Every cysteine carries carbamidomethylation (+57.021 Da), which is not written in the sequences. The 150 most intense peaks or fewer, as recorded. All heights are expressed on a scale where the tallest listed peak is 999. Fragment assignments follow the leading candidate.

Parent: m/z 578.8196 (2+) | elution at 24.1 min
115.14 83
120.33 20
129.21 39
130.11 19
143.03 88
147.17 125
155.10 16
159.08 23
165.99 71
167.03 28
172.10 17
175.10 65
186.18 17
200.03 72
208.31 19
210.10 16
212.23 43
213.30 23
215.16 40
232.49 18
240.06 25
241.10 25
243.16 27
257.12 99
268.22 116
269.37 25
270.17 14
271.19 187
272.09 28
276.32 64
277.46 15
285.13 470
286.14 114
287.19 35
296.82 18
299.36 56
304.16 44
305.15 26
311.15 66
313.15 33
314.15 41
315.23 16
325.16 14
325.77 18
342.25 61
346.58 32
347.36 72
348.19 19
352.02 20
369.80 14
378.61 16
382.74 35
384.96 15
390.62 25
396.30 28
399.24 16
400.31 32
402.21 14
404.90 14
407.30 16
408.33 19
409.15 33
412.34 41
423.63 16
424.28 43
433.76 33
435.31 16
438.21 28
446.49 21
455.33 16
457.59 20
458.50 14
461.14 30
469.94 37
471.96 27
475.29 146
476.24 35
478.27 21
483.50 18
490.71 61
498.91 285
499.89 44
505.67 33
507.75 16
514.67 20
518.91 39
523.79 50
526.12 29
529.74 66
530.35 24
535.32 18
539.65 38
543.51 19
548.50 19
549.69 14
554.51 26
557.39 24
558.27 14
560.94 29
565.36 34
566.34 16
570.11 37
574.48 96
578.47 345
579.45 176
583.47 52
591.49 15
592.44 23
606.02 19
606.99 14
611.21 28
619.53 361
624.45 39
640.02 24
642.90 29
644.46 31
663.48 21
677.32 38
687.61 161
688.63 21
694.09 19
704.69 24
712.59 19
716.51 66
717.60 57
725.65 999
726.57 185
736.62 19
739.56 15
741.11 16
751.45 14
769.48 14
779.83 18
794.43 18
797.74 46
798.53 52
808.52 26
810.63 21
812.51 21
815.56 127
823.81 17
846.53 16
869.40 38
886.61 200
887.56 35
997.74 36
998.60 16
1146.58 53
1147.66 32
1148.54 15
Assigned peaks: 115.14 [a2], 129.21 [y1-H2O], 143.03 [b2], 147.17 [y1], 243.16 [a3], 271.19 [b3], 276.32 [y2], 342.25 [b4], 347.36 [y3], 475.29 [y4], 476.24 [y4 M+1], 498.91 [y9-H2O++], 557.39 [y5-NH3], 565.36 [b6-H2O], 574.48 [y5], 583.47 [b6], 687.61 [y6], 688.63 [y6 M+1], 798.53 [y7-NH3], 810.63 [b8], 815.56 [y7], 886.61 [y8], 887.56 [y8 M+1]
ID: AAQAQLVQAEK - 0.99
Modified residues: none
Molecular formula: C49H85N15O17
Calculated mass: 1155.6248 Da
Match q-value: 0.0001
Observed mass: 1155.625 Da

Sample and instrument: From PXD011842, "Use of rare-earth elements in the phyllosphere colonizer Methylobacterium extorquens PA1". The sample was taken from Methylorubrum extorquens PA1. Sample conditions: strain: PA1; material: bacterial cells. The sample was digested using trypsin. MS2 spectra: HCD, acquired on Orbitrap Fusion. Fragment tolerance: 0.5 m/z.